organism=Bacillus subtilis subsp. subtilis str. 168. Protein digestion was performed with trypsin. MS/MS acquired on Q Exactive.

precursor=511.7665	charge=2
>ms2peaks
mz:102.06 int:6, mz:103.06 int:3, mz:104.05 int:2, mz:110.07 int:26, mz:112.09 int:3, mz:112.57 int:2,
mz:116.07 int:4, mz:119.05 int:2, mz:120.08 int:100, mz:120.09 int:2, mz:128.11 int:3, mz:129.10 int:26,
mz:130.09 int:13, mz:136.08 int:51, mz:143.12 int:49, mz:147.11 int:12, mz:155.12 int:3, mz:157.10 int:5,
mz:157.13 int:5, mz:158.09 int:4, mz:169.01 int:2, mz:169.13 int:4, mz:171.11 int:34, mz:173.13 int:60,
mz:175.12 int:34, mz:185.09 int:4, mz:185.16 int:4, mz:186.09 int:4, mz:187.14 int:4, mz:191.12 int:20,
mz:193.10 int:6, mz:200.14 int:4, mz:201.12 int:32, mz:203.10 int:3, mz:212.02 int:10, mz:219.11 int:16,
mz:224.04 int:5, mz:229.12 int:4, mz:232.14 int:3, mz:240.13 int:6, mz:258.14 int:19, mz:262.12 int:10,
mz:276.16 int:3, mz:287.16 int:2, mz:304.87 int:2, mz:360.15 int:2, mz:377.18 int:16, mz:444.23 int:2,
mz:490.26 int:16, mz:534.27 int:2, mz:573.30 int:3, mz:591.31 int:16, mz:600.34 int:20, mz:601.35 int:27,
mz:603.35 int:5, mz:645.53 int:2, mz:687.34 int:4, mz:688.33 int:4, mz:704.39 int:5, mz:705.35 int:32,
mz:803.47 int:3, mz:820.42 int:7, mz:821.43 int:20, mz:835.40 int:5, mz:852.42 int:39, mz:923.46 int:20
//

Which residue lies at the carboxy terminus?
R, arginine.

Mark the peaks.
175.12: y1+ | 377.18: y3+ | 490.26: y4+ | 591.31: y5+ | 705.35: y6+ | 852.42: y7+ | 923.46: y8+ | 171.11: b2+ | 158.09: y1-NH3+ | 360.15: y3-NH3+ | 573.30: y5-H2O+ | 287.16: y5-H2O++ | 687.34: y6-H2O+ | 688.33: y6-NH3+ | 835.40: y7-NH3+ | 143.12: a2+ | 173.13: int(IS-CO) | 191.12: int(AF-CO) | 201.12: int(IS) | 219.11: int(AF) | 262.12: int(FN) | 112.09: R-NH3 immonium | 120.08: F immonium

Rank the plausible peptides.
VAFNTISDR, probability 0.99

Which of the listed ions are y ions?
y1, y3, y4, y5, y6, y7 and y8.